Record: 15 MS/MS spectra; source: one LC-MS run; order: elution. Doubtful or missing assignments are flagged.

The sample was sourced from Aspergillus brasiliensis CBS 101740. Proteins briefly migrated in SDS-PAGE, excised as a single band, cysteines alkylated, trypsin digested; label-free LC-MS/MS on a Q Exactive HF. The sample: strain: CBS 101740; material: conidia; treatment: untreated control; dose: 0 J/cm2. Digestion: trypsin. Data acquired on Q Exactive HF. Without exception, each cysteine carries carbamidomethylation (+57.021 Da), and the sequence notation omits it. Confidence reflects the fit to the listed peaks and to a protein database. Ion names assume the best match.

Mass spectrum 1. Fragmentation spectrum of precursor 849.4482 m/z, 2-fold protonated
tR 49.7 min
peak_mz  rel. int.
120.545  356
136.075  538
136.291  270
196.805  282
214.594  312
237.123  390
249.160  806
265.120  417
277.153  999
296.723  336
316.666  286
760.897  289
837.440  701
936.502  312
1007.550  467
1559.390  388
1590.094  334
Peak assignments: 837.44: y8; 936.50: y9 +V; 1007.55: y10 +A; 277.15: b2 +YL; 249.16: a2; 136.08: imm Y
Match: YLAQGGTAVGTGLNTFK [0.90]

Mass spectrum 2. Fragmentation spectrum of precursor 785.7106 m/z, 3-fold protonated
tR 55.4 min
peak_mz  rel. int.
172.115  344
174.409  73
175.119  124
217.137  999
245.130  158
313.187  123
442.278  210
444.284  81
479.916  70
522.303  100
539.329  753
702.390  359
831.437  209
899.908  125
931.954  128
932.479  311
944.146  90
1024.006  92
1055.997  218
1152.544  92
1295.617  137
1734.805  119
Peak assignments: 175.12: y1 +R; 442.28: y4 +PLG; 539.33: y5 +P; 702.39: y6 +Y; 831.44: y7 +E; 932.48: y8 +T; 1295.62: y11 +ESF; 899.91: y15++; 1056.00: y18++ +PSK; 245.13: b2 +MI; 522.30: y5-NH3; 1734.81: y15-CH4SO; 217.14: a2; 313.19: PSK internal
Match: MIPSKPM[Oxidation]CVESFTEYPPLGR [0.90]

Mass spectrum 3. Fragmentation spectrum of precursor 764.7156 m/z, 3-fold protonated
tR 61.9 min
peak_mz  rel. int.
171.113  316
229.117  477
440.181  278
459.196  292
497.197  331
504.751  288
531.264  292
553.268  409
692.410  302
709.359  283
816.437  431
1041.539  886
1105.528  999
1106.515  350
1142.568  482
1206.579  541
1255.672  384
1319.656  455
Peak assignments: 1105.53: y9; 553.27: y9++; 1206.58: y10 +T; 1319.66: y11 +I; 229.12: b2 +LD; 440.18: b5-NH3; 497.20: b6-NH3
Match: LDGGNGFAGAIITPHYDSM[Oxidation]LVK [0.90]

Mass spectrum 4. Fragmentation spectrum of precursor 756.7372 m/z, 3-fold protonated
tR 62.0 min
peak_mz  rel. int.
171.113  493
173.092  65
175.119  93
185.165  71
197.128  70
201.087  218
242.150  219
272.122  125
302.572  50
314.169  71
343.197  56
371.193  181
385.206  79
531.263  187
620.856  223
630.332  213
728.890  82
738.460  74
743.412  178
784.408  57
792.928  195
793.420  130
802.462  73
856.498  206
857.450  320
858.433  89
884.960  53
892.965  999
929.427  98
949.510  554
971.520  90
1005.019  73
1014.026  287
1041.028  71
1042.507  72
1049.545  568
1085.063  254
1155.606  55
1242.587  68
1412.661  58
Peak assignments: 175.12: y1 +R; 531.26: y5; 630.33: y6 +V; 743.41: y7 +L; 856.50: y8 +I; 971.52: y9 +D; 620.86: y11++ +RI; 728.89: y13++ +TD; 792.93: y14++ +Q; 857.45: y15++ +E; 892.97: y16++ +A; 949.51: y17++ +I; 1014.03: y18++ +E; 1049.55: y19++ +A; 1085.06: y20++ +A; 171.11: b2 +VA; 242.15: b3 +A; 371.19: b4 +E; 784.41: y14-NH3++; 1005.02: y18-H2O++; 1041.03: y19-NH3++; 343.20: a4; 173.09: AE-CO internal; 201.09: AE internal; 272.12: AAE internal; 314.17: AEI internal; 385.21: AAEI internal
Match: VAAEIAEQTDRIDILVNNAGR [0.99]

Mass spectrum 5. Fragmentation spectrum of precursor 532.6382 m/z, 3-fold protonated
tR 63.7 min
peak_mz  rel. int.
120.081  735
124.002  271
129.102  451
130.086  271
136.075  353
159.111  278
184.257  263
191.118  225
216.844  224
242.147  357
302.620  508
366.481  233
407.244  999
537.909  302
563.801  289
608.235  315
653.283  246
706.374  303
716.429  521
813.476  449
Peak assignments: 716.43: y8; 813.48: y9 +P; 407.24: y9++; 242.15: b3 +AAV; 129.10: y1-H2O; 130.09: y1-NH3
Match: AAVEEGILPGGGTALLK [0.60]

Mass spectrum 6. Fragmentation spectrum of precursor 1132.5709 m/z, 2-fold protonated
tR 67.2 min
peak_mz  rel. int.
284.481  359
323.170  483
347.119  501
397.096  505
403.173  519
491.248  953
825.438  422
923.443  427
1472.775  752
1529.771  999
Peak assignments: 491.25: y4; 1472.78: y14; 1529.77: y15 +G; 347.12: WC internal
Match: KIWCFGPDTTGANLLVDQTK [0.60]

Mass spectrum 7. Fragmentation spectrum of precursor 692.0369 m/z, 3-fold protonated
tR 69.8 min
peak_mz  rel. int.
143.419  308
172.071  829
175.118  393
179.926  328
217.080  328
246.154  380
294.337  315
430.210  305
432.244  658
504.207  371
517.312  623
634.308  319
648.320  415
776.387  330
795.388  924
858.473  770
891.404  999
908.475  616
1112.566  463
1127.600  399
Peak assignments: 175.12: y1 +R; 246.15: y2 +A; 858.47: y8; 217.08: b2 +DT
Match: DTGIGMTKADLINNLGTIAR [0.90]

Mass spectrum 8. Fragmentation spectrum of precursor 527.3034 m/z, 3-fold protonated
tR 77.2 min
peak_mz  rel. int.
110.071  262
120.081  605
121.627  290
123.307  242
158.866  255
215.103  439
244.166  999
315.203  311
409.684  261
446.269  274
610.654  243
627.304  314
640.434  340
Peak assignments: 244.17: y2 +PK; 315.20: y3 +A; 640.43: y6 +ILV; 215.10: b2 +VD; 627.30: b6
Match: VDVPTDVDVILVAPK [0.90]

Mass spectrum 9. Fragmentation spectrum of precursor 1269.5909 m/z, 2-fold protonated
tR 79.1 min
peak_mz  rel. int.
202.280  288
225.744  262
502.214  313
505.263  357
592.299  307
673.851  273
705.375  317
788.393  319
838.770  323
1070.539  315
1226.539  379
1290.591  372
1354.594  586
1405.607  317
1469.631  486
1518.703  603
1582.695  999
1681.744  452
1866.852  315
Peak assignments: 505.26: y5; 592.30: y6 +S; 705.38: y7 +L; 1226.54: y11; 1354.59: y13 +GA; 1469.63: y14 +D; 1582.70: y15 +L; 1681.74: y16 +V; 1866.85: y18 +NA; 502.21: b5; 1290.59: y13-CH4SO; 1518.70: y15-CH4SO
Match: AEVSDVANAVLDGADCVM[Oxidation]LSGETAK [0.90]

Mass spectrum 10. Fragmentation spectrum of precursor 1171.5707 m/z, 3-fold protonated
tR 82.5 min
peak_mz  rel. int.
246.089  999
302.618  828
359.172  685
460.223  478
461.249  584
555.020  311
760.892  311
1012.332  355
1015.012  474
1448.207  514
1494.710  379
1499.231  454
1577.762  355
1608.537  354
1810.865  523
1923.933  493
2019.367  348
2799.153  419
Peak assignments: 461.25: y4; 1494.71: y14; 1923.93: y19; 1448.21: y28++; 1577.76: y31++ +TGT; 246.09: b2 +NM; 359.17: b3 +I; 460.22: b4 +T
Match: NMITGTSQADCAILIIASGTGEFEAGISKDGQTR [0.60]

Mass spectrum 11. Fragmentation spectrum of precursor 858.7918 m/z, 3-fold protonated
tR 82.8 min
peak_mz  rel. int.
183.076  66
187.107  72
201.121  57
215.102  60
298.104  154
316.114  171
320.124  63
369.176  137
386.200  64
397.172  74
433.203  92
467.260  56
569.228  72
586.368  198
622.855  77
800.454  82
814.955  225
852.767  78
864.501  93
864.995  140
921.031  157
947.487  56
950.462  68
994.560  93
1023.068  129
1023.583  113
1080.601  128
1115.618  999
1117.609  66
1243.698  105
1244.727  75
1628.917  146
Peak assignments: 586.37: y5; 800.45: y7 +VD; 1115.62: y10 +PAF; 1243.70: y11 +K; 1628.92: y16; 814.96: y16++; 864.50: y17++ +V; 921.03: y18++ +L; 994.56: y19++ +F; 1023.07: y20++ +G; 1080.60: y21++ +D; 316.11: b3 +EAD; 183.08: b2-H2O; 298.10: b3-H2O; 397.17: b4-H2O; 569.23: b6-H2O; 187.11: DV-CO internal; 201.12: SL internal; 215.10: DV internal; 320.12: DGF internal; 433.20: DGFL internal
Match: EADVDGFLVGGASLKPAFVDIINAR [0.90]

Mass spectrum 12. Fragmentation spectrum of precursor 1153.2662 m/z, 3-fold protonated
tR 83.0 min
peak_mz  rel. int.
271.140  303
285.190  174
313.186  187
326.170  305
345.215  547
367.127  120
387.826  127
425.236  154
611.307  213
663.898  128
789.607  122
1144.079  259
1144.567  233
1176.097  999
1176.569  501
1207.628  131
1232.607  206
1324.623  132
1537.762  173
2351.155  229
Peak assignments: 345.22: y3 +PTK; 1232.61: y24++; 1537.76: y29++; 313.19: b4; 2351.16: b24; 1176.10: b24++; 285.19: a4; 326.17: PLD internal; 425.24: PLDV internal
Match: AGAIAPLDVWIPAGNTGM[Oxidation]EPGKTSFFQALGVPTK [0.60]

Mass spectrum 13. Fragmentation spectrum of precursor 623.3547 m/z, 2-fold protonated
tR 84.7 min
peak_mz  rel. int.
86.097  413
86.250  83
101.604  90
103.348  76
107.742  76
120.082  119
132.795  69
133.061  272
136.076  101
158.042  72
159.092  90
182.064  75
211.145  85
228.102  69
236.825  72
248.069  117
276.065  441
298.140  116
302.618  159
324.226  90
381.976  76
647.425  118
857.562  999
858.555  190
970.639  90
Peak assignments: 647.43: y5; 857.56: y7 +PL; 970.64: y8 +L; 276.07: b2 +DC; 248.07: a2; 211.15: LP internal; 324.23: LPL internal; 86.10: imm L/I; 120.08: imm F
Match: DCLPLIVFIR [0.90]

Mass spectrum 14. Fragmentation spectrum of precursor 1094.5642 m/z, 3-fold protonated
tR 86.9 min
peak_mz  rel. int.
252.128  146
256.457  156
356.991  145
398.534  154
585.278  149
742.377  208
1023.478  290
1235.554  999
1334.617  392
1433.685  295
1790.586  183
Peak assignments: 252.13: y4++; 1023.48: y8; 1235.55: y10 +PD; 1334.62: y11 +V; 1433.69: y12 +V; 742.38: b8
Match: AGPNLAAFLVEPIQGEAGIVVPDEDYLQEAR [0.60]

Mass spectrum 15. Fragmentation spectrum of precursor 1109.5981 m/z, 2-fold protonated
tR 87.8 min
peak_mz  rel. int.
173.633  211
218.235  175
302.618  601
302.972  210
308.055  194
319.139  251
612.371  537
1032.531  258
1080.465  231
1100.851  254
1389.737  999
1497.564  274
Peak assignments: 612.37: y6; 1032.53: y10; 1389.74: y13 +PFL; 319.14: b3 +NGF
Match: NGFVNLALPFLGFSEPIASPK [0.60]